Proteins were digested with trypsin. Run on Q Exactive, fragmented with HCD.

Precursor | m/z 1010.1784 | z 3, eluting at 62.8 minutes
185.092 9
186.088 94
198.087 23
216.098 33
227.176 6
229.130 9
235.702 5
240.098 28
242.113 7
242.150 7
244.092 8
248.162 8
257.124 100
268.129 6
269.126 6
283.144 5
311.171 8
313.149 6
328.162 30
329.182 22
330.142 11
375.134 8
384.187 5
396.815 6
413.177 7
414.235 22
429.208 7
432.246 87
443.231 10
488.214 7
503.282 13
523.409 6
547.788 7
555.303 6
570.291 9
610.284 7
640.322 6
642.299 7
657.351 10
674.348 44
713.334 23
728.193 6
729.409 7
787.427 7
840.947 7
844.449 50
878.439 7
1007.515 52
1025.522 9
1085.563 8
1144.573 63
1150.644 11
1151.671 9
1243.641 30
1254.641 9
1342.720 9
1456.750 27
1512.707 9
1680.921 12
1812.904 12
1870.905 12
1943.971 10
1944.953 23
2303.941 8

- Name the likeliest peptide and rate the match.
  1. NAAATTNSQLLMDQLNVVHYGIGNAPSTK, almost certain

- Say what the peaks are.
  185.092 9 int PS
186.088 94 b2
198.087 23 int TN-H2O
216.098 33 int TN
227.176 6 int LL
229.130 9 a3
235.702 5 unassigned
240.098 28 b3-NH3
242.113 7 unassigned
242.150 7 int QL
244.092 8 int DQ
248.162 8 y2
257.124 100 b3
268.129 6 unassigned
269.126 6 unassigned
283.144 5 unassigned
311.171 8 int SQL-H2O
313.149 6 unassigned
328.162 30 b4
329.182 22 int SQL
330.142 11 int NSQ
375.134 8 int MDQ
384.187 5 unassigned
396.815 6 unassigned
413.177 7 unassigned
414.235 22 y4-H2O
429.208 7 b5
432.246 87 y4
443.231 10 unassigned
488.214 7 int LMDQ
503.282 13 y5
523.409 6 unassigned
547.788 7 unassigned
555.303 6 unassigned
570.291 9 unassigned
610.284 7 unassigned
640.322 6 unassigned
642.299 7 unassigned
657.351 10 unassigned
674.348 44 y7
713.334 23 unassigned
728.193 6 unassigned
729.409 7 unassigned
787.427 7 y8
840.947 7 y16-NH3(2+)
844.449 50 y9
878.439 7 unassigned
1007.515 52 y10
1025.522 9 unassigned
1085.563 8 b11
1144.573 63 y11
1150.644 11 unassigned
1151.671 9 unassigned
1243.641 30 y12
1254.641 9 unassigned
1342.720 9 y13
1456.750 27 y14
1512.707 9 unassigned
1680.921 12 unassigned
1812.904 12 y17
1870.905 12 unassigned
1943.971 10 y18
1944.953 23 unassigned
2303.941 8 unassigned

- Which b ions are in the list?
  b2, b3, b4, b5 and b11.

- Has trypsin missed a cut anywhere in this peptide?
  No, none.

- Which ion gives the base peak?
  That peak, m/z 257.124, is b3: the first 3 residues (NAA), charge 1+.

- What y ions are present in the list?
  y2, y4, y5, y7, y8, y9, y10, y11, y12, y13, y14, y17 and y18.